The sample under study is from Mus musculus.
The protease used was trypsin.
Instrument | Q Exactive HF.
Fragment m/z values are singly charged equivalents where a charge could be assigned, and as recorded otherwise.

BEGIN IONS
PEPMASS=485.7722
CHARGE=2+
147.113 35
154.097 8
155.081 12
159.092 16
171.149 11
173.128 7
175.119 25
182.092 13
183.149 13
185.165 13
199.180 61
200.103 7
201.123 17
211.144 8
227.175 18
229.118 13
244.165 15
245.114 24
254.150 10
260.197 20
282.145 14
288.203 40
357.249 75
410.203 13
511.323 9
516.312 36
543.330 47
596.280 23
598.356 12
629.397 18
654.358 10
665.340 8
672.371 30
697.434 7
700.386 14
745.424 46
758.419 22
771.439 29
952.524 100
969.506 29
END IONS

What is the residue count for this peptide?
The peptide is 8 residues long.

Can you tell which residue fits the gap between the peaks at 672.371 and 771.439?
The gap is 99.068, which matches valine (V), residue mass 99.068.

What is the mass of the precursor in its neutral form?
With 1.00728 as the proton mass, (m/z − 1.00728) × 2 = 969.530 Da.

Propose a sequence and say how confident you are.
1) QAVEWPLK (near certain)

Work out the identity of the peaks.
357.249: y(3)
543.330: y(4)
147.113: y(1)
672.371: y(5)
771.439: y(6)
596.280: b(5)-H2O
260.197: y(2)
159.092: W immonium
282.145: b(3)-NH3
182.092: b(2)-H2O
410.203: b(4)-H2O
654.358: y(5)-H2O
200.103: b(2)

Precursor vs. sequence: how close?
Theoretical m/z 485.7715; mass error +1.5 ppm.

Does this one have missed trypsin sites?
No missed sites.

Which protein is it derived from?
ATPase family gene 2 protein homolog A (Afg2a, Q3UMC0), residues 641 to 648.